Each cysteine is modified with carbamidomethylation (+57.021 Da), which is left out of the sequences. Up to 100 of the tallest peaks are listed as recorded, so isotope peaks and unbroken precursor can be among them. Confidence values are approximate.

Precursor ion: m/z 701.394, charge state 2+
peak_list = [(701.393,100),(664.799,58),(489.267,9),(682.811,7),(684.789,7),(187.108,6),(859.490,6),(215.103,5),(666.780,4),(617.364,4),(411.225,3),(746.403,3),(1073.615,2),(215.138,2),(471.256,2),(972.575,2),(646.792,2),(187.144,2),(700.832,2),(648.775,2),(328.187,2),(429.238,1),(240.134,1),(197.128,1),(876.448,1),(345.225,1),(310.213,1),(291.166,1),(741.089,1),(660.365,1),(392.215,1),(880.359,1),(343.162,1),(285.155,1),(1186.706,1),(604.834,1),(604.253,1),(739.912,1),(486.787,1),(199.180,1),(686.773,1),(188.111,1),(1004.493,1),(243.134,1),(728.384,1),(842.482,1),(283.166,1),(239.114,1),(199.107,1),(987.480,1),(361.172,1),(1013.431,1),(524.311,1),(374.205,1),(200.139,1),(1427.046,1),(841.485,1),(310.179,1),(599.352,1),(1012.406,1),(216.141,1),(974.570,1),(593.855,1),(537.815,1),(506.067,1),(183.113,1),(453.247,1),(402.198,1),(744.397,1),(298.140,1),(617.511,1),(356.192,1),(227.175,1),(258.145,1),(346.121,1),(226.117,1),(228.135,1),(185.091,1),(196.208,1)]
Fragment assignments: 486.787 [y9^2+], 593.855 [y11^2+], 701.393 [precursor^2+], 728.384 [y7-H2O], 746.403 [y7], 859.490 [y8], 972.575 [y9], 1073.615 [y10], 1186.706 [y11]
Sequences that fit: {"QSITLISSPSGRR": "90%"}
Chemical formula: C58H104N20O20
Theoretical neutral mass: 1400.7736 Da
Matched intensity: 46%
Bonds covered: 5 of 12
Protein's organism: Homo sapiens
Stretches of unproven order: Q1-S2, S7-R13

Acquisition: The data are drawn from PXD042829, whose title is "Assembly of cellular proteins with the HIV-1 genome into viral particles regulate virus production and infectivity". Source organism: Homo sapiens. Experimental condition: strain: SupT1; material: Flag immunoprecipitate from cell lysate. Proteins were cut into peptides with trypsin. The peptides were measured on Q Exactive. Fragment m/z values are singly charged equivalents where a charge could be assigned, and as recorded otherwise.